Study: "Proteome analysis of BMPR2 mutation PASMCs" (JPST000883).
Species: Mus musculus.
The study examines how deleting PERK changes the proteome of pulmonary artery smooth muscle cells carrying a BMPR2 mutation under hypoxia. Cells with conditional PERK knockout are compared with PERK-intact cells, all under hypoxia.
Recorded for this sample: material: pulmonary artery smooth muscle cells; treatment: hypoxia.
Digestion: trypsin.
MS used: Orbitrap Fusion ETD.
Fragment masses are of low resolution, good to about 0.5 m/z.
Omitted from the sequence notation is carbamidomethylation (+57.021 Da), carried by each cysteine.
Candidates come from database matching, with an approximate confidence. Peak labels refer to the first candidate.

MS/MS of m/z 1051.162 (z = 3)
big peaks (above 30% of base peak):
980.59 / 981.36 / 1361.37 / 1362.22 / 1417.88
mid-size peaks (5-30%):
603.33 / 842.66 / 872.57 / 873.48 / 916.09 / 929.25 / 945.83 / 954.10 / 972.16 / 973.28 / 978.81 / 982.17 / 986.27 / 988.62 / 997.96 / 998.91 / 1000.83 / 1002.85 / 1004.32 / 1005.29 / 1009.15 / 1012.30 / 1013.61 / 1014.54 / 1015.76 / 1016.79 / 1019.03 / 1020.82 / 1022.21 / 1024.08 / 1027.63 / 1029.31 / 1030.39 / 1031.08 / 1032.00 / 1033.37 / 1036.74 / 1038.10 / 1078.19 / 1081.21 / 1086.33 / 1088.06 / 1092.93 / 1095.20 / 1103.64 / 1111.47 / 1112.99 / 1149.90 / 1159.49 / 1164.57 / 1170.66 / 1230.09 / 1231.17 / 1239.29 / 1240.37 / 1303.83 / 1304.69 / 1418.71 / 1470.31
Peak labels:
603.33: y5
842.66: y13(2+)
916.09: y14(2+)
1038.10: y16(2+)
1095.20: y17(2+)
1239.29: y19(2+)
1303.83: y20(2+)
1361.37: y21(2+)
1417.88: y22(2+)
Putative peptide: AFVLDECQNLMFWTNWNELHPSIMR [99%]
Formula: C142H207N37O39S3; Explained intensity: 20%; Bond coverage: 9 of 24; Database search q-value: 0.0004; From protein: Prolow-density lipoprotein receptor-related protein 1 (Lrp1, Q91ZX7); Protein positions: 2337-2361; Order not fixed by the main ion series: A1-V3, C7-Q8, L10-M11, W13-H20, P21-R25